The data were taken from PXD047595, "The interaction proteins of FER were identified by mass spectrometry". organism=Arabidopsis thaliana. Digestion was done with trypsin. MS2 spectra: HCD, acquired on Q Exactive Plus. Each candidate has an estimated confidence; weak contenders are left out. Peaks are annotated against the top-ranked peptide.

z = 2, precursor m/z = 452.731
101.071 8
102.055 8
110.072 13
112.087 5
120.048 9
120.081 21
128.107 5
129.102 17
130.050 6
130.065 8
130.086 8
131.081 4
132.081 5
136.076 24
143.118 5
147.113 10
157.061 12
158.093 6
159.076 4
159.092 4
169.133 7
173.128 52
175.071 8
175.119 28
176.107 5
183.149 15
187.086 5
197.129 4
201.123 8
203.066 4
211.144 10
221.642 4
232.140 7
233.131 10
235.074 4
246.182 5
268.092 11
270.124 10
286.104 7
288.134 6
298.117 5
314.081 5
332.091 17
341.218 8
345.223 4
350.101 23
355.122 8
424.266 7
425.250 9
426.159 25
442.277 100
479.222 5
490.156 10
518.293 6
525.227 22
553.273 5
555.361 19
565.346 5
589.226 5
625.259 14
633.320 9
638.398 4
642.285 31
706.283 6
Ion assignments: 175.119: y1 +R, 232.140: y2 +G, 345.223: y3 +I, 442.277: y4 +P, 221.642: y4++, 555.361: y5 +I, 203.066: b2 +DS, 350.101: b3 +M(+15.99), 158.093: y1-NH3, 424.266: y4-H2O, 425.250: y4-NH3, 638.398: y6-CH4SO, 286.104: b3-CH4SO, 332.091: b3-H2O, 175.071: a2, 112.087: R-NH3 immonium
Sequence: DSM(+15.99)IPIGR, high, 99%
Molecular formula: C37H65N11O13S
Theoretical neutral mass: 903.4484 Da
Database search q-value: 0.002
Species: Arabidopsis thaliana